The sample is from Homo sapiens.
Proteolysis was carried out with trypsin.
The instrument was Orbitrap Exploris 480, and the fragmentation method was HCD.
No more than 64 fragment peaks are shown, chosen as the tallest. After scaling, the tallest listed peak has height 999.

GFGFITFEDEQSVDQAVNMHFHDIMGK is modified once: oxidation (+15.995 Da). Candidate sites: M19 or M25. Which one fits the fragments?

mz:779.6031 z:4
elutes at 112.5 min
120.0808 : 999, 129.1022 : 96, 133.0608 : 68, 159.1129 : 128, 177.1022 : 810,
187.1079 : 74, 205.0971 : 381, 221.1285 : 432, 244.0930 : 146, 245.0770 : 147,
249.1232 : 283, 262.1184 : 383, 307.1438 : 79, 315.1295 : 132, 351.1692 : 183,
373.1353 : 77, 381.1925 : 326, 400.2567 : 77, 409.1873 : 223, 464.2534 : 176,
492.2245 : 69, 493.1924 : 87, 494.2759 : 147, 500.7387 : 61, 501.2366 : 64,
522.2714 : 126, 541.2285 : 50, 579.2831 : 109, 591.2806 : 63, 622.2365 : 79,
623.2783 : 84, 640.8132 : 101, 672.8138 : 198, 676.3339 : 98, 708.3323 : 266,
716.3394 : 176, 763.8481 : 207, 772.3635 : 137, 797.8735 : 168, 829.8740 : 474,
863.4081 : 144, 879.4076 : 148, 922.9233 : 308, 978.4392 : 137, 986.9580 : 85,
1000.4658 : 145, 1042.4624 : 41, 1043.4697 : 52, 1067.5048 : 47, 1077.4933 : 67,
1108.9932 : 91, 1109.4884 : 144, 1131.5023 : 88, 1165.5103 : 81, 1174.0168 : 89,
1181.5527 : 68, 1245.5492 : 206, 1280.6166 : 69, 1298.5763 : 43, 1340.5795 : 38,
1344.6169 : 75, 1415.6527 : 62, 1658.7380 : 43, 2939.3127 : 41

There is a fit between y3 at 351.1692, y4 at 464.2534 and y6 at 716.3394 and M25, and none between y3 at 351.1692, y4 at 464.2534 and y6 at 716.3394 and M19. The site is M25: GFGFITFEDEQSVDQAVNMHFHDIM(ox)GK.

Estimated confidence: 0.99
Interpreted peaks: 120.0808 -> immonium F | 129.1022 -> y1-H2O | 177.1022 -> a2 | 187.1079 -> y2-NH3 | 205.0971 -> b2 | 221.1285 -> int(TF-CO) | 244.0930 -> int(DQ) | 245.0770 -> int(ED) | 249.1232 -> int(TF) | 262.1184 -> b3 | 315.1295 -> int(DQA) | 351.1692 -> y3 | 373.1353 -> int(DEQ) | 381.1925 -> a4 | 400.2567 -> y4-CH4SO | 409.1873 -> b4 | 464.2534 -> y4 | 492.2245 -> y8-NH3++ | 493.1924 -> int(TFED) | 494.2759 -> a5 | 500.7387 -> y8++ | 501.2366 -> y8++ 13C | 522.2714 -> b5 | 579.2831 -> y5 | 591.2806 -> y10-CH4SO++ | 623.2783 -> y10++ | 640.8132 -> y11-CH4SO++ | 672.8138 -> y11++ | 676.3339 -> y12-CH4SO++ | 708.3323 -> y12++ | 716.3394 -> y6 | 763.8481 -> y13-NH3++ | 772.3635 -> y13++ | 797.8735 -> y14-CH4SO++ | 829.8740 -> y14++ | 863.4081 -> y7 | 879.4076 -> y15++ | 922.9233 -> y16++ | 978.4392 -> y17-NH3++ | 986.9580 -> y17++ | 1000.4658 -> y8 | 1042.4624 -> y18-H2O++ | 1067.5048 -> y9-CH4SO | 1108.9932 -> y19++ | 1109.4884 -> y19++ 13C | 1131.5023 -> y9 | 1181.5527 -> y10-CH4SO | 1245.5492 -> y10 | 1280.6166 -> y11-CH4SO | 1340.5795 -> b12-H2O | 1344.6169 -> y11 | 1415.6527 -> y12 | 1658.7380 -> y14